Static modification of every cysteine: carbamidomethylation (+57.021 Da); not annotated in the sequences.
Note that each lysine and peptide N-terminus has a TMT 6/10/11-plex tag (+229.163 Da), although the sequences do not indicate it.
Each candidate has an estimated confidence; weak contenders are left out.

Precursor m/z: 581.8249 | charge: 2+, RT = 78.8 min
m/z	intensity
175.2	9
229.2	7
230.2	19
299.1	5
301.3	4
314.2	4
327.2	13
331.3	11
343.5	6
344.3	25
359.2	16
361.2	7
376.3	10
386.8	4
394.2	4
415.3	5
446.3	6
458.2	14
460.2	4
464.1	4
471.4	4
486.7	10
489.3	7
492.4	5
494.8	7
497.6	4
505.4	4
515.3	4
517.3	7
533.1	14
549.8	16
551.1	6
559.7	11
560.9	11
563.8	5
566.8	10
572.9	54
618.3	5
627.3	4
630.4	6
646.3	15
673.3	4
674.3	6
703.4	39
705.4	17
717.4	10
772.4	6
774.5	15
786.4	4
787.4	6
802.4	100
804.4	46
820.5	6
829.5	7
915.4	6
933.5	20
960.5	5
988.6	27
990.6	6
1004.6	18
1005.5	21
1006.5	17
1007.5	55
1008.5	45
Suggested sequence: ESSLGVWR (prob. 0.99)
PTMs: only the fixed ones
Formula: C49[13C]4H84N13[15N]O15
Calculated mass: 1161.6345 Da
Explained intensity: 46%
Cleavages seen: 7 of 7
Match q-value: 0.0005
Protein match: Ribosomal protein S5 domain 2-type protein (PAPYR_6352, A0ABQ8UFM7)
Location: 228-235
Neutral mass: 1161.635 Da
Stretches of unproven order: none
Peaks accounted for:
175.2	9	y1
229.2	7	?
230.2	19	?
299.1	5	?
301.3	4	?
314.2	4	?
327.2	13	?
331.3	11	a1
343.5	6	?
344.3	25	?
359.2	16	b1
361.2	7	y2
376.3	10	?
386.8	4	?
394.2	4	?
415.3	5	?
446.3	6	b2
458.2	14	?
460.2	4	y3
464.1	4	?
471.4	4	?
486.7	10	?
489.3	7	?
492.4	5	?
494.8	7	?
497.6	4	?
505.4	4	a3
515.3	4	b3-H2O
517.3	7	y4
533.1	14	?
549.8	16	?
551.1	6	?
559.7	11	?
560.9	11	?
563.8	5	?
566.8	10	?
572.9	54	precursor-H2O²⁺
618.3	5	a4
627.3	4	?
630.4	6	y5
646.3	15	b4
673.3	4	?
674.3	6	?
703.4	39	b5
705.4	17	?
717.4	10	y6
772.4	6	?
774.5	15	a6
786.4	4	y7-H2O
787.4	6	y7-NH3
802.4	100	b6
804.4	46	y7
820.5	6	?
829.5	7	?
915.4	6	?
933.5	20	?
960.5	5	a7
988.6	27	b7
990.6	6	?
1004.6	18	?
1005.5	21	?
1006.5	17	?
1007.5	55	?
1008.5	45	?

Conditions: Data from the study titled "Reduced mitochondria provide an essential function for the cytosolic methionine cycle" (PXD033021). This one is from Paratrimastix pyriformis. The sample: material: cells; tmt channels: differential centrifugation subcellular fractions (LOPIT). Peptides were produced with trypsin as the protease. Measured on Orbitrap Fusion (CID). Fragments were measured at unit resolution, so match them within 0.5 m/z.